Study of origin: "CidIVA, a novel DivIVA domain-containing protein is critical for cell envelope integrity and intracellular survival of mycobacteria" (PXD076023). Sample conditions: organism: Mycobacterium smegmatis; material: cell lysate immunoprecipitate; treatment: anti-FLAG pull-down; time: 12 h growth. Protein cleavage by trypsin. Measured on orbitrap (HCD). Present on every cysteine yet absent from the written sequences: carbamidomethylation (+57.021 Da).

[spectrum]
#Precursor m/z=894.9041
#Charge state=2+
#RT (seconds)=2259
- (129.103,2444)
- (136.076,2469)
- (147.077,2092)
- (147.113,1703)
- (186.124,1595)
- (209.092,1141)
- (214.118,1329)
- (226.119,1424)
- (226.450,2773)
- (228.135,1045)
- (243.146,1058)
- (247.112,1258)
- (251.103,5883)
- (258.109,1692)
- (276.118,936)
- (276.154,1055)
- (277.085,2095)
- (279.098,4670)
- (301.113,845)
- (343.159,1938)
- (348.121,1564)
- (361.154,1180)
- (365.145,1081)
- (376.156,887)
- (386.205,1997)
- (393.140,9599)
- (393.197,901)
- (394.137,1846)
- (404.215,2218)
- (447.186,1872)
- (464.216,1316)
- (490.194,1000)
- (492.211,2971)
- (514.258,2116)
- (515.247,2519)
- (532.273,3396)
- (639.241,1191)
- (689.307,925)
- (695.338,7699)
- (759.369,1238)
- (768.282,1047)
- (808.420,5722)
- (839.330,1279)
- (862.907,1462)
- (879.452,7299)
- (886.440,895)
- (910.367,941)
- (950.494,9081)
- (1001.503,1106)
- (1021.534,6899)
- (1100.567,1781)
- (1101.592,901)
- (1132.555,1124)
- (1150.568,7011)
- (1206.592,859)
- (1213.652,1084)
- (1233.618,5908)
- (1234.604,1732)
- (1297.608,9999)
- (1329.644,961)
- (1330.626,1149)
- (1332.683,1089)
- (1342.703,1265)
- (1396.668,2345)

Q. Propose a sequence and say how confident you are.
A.
  DYNVM[+15.9949]EAAALYQQEK	0.90

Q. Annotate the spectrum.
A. 129.103 is y1-H2O, 136.076 is imm(Y), 147.113 is y1, 186.124 is int(NV-CO), 214.118 is int(NV), 247.112 is int(VM[+15.9949]), 251.103 is a2, 258.109 is int(QE), 276.154 is y2, 277.085 is int(M[+15.9949]E), 279.098 is b2, 343.159 is int(EAAA), 348.121 is int(M[+15.9949]EA), 361.154 is int(NVM[+15.9949]), 365.145 is a3, 376.156 is int(VM[+15.9949]E), 386.205 is y3-H2O, 393.140 is b3, 404.215 is y3, 464.216 is a4, 490.194 is int(NVM[+15.9949]E), 492.211 is b4, 514.258 is y4-H2O, 515.247 is y4-NH3, 532.273 is y4, 639.241 is b5, 695.338 is y5, 768.282 is b6, 808.420 is y6, 839.330 is b7, 862.907 is precursor-CH4SO(2+), 879.452 is y7, 910.367 is b8, 950.494 is y8, 1021.534 is y9, 1132.555 is y10-H2O, 1150.568 is y10, 1233.618 is y11-CH4SO, 1297.608 is y11, 1332.683 is y12-CH4SO, 1396.668 is y12

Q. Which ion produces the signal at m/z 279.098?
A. m/z 279.098, ion b2, the first 2 residues (DY), charge 1+.

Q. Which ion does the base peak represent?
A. m/z 1297.608 is identified as y11, representing the last 11 residues (MEAAALYQQEK), charge 1+.